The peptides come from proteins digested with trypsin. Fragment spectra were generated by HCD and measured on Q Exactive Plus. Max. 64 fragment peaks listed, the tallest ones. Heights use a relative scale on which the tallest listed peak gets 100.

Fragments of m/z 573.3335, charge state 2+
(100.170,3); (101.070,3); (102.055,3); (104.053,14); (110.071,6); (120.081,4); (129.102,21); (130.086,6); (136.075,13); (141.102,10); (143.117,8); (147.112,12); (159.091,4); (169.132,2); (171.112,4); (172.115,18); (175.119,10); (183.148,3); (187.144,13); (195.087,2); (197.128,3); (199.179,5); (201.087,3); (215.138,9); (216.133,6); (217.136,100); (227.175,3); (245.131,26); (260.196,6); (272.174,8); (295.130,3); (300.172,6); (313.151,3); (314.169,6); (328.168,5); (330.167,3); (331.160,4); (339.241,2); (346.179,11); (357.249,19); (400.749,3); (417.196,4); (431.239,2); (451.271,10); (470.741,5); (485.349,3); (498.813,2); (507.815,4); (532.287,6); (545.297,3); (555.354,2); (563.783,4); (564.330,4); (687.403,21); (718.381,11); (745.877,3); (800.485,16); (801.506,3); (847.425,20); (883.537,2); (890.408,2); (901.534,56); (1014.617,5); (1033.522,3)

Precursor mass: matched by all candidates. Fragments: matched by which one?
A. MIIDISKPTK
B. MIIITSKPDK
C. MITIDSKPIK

C, namely MITIDSKPIK. For the b and y ions, the match counts are 6 for A, 6 for B and 12 for C.

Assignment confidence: firm, 99%
Matched peaks: 147.11 y1 +K, 260.20 y2 +I, 357.25 y3 +P, 687.40 y6 +DSK, 800.49 y7 +I, 400.75 y7++, 901.53 y8 +T, 451.27 y8++, 1014.62 y9 +I, 507.82 y9++, 245.13 b2 +MI, 346.18 b3 +T, 129.10 y1-H2O, 130.09 y1-NH3, 339.24 y3-H2O, 555.35 y5-NH3, 498.81 y9-H2O++, 328.17 b3-H2O, 217.14 a2, 564.33 prec-H2O++, 187.14 int. IT-CO, 197.13 int. IT-H2O, 215.14 int. IT, 216.13 int. SK, 313.15 int. DSK-H2O, 330.17 int. TID, 331.16 int. DSK, 417.20 int. TIDS, 104.05 M immonium